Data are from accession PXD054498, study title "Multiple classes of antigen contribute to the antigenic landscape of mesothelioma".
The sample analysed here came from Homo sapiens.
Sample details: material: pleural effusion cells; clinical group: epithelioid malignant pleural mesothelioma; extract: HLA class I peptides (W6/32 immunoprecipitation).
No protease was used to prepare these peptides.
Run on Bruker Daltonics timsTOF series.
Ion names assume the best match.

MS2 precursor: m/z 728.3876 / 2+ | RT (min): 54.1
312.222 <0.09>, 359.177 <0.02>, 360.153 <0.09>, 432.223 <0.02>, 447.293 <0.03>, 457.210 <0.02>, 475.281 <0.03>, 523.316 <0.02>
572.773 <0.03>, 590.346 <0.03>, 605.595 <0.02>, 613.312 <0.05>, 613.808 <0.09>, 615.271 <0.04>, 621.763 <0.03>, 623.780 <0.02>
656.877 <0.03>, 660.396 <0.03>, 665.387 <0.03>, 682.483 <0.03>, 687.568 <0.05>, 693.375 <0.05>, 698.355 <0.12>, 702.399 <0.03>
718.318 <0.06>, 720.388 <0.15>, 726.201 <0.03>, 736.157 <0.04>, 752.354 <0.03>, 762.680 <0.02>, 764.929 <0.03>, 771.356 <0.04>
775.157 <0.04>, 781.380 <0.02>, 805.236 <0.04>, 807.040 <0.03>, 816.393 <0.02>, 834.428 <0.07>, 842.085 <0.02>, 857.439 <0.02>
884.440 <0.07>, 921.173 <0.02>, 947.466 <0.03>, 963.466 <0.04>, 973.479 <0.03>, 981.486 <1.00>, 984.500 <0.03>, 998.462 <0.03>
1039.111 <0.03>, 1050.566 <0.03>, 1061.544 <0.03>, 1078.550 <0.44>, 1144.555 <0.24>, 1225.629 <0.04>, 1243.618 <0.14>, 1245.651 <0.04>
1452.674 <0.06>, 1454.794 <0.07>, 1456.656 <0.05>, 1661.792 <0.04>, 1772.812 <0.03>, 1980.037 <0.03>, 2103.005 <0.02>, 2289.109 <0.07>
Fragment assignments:
698.355: y5
884.440: y6
981.486: y7
1144.555: y8
572.773: y8^2
1243.618: y9
312.222: b3
475.281: b4
963.466: y7-H2O
1225.629: y9-H2O
613.312: y9-H2O^2
613.808: y9-NH3^2
447.293: a4
Interpretation: LVVYPWTQRFF, probability 0.99
Chemical formula: C74H102N16O15
Calculated mass: 1454.7711 Da
Error: -7.1 ppm
Intensity explained: 46%
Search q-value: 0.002
Observed mass: 1454.761 Da